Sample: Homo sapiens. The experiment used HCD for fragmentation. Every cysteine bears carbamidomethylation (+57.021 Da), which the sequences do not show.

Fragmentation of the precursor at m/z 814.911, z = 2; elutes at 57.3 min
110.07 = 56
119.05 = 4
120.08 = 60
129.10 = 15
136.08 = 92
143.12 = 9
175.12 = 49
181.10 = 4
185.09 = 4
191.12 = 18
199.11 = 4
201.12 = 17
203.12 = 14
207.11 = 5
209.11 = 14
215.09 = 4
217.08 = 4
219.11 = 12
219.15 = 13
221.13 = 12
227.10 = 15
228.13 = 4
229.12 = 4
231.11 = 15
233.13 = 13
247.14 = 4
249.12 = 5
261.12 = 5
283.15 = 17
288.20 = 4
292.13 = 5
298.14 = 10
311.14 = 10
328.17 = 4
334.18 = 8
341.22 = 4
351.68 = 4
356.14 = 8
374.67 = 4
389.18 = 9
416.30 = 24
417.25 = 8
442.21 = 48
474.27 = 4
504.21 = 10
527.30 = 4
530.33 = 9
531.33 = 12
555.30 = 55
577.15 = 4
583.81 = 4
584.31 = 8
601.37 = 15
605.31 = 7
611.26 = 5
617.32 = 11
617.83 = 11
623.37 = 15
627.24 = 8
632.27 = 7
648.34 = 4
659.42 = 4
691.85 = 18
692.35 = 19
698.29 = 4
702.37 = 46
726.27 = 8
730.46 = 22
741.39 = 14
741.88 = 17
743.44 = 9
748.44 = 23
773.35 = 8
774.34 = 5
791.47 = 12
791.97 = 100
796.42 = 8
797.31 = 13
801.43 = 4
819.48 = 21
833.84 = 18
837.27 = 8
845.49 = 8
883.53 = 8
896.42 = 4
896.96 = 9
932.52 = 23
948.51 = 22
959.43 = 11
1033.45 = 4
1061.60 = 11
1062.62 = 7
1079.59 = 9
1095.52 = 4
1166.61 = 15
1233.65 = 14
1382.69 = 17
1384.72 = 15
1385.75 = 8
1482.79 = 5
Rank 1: FVSESFSDAKDKLR
Match probability: 0.90
Modified residues: none
Molecular formula: C72H113N19O24
Monoisotopic mass: 1627.8206 Da
Backbone bonds with an ion: 13 of 13
Observed mass: 1627.807 Da
Assignments: 120.08: F immonium; 175.12: y1; 219.15: a2; 247.14: b2; 288.20: y2; 334.18: b3; 416.30: y3; 531.33: y4; 583.81: y10²⁺; 648.34: y11²⁺; 659.42: y5; 691.85: y12²⁺; 730.46: y6; 741.39: y13²⁺; 741.88: y13²⁺ M+1; 845.49: y7; 932.52: y8; 1079.59: y9; 1166.61: y10; 1382.69: y12